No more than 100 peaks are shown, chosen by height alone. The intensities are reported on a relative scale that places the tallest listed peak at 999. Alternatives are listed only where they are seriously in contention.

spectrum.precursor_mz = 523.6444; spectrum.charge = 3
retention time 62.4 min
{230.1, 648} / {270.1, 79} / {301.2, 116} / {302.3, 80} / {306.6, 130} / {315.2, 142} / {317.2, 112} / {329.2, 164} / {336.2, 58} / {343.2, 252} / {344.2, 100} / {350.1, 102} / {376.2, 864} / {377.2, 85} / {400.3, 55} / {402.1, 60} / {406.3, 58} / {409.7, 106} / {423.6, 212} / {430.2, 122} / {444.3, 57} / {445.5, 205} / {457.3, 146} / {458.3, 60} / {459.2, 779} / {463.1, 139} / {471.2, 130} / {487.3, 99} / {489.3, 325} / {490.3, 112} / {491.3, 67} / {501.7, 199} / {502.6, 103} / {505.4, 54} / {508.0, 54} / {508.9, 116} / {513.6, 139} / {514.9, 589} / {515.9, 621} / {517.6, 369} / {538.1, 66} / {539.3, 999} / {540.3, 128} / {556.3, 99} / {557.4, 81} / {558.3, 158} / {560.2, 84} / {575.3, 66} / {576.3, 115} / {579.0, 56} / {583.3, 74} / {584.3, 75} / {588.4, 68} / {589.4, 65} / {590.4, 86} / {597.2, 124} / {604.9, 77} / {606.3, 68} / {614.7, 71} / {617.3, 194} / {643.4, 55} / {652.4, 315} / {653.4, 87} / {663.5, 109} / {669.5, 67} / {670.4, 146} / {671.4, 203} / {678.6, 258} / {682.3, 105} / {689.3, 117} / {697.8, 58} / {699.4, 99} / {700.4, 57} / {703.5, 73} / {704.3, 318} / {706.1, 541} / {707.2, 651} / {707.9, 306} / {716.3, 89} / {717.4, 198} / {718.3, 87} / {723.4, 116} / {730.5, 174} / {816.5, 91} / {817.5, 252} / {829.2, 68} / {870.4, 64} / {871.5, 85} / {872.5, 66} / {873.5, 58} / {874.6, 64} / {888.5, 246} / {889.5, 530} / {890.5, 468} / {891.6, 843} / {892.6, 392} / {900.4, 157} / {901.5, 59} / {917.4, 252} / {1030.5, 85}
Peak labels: y1 +K(tmt) 376.2, y2 +Y 539.3, y2++ 270.1, y3 +I 652.4, y4 +A 723.4, y5 +F 870.4, b4 699.4, b4++ 350.1, b5++ +F 423.6, b6 +A 917.4, b6++ 459.2, b7 +I 1030.5, b7++ 515.9, a3 584.3, precursor-H2O+++ 517.6, y1 isotope 377.2, y2 isotope 540.3, y3 isotope 653.4, b4 isotope 700.4
Sequence: (tmt)-RPESFAIYK(tmt) [confident, 99%]
Molecular formula: C68[13C]8H119N15[15N]2O18; Calculated monoisotopic mass: 1567.9128 Da; Precursor error: -0.9 ppm; Matched intensity: 29%; Bonds covered: 5 of 8; Specificity: one end was not made by the enzyme

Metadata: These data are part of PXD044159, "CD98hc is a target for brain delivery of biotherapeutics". The sample originates from Homo sapiens. The proteins were cleaved with trypsin. Instrument used: Orbitrap Fusion. Fragmentation used: CID. Fragment m/z values are accurate only to about 0.5.